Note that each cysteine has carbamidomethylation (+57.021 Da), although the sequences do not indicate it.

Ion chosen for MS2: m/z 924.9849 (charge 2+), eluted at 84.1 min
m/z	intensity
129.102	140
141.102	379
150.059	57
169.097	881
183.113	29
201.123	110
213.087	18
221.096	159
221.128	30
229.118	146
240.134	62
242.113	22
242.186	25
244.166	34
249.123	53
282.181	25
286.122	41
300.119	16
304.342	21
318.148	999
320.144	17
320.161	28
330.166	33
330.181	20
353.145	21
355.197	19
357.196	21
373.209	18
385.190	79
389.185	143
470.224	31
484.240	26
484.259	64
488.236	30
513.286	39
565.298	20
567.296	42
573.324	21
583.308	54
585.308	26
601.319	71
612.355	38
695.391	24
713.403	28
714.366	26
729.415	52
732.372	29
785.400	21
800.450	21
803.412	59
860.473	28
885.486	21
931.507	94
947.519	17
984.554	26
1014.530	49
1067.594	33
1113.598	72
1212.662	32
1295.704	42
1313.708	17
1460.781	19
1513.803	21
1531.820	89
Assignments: int(AP-CO) 141.102 | y1 150.059 | int(AP) 169.097 | a2 201.123 | y2 221.096 | int(TF-CO) 221.128 | b2 229.118 | int(APA) 240.134 | int(LK) 242.186 | int(TF) 249.123 | int(PGM) 286.122 | y3 318.148 | int(TFA) 320.161 | b3 330.166 | int(TGTL) 373.209 | int(PGMV) 385.190 | y4 389.185 | b5-H2O 470.224 | int(PGMVV) 484.259 | b5 488.236 | a6 573.324 | b6-H2O 583.308 | int(PGMVVT) 585.308 | b6 601.319 | b7 729.415 | b10 1014.530 | b11 1113.598 | b12 1212.662 | b13-H2O 1295.704 | b13 1313.708 | b14 1460.781 | b15-H2O 1513.803 | b15 1531.820
Interpretation: VETGTLKPGMVVTFAPAM
Reliability: 99%
Calculated mass: 1847.9525 Da
Share of listed intensity explained: 80%
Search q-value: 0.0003
Termini: one end was not made by the enzyme

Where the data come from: Proteolysis: trypsin. Data were collected on Q Exactive.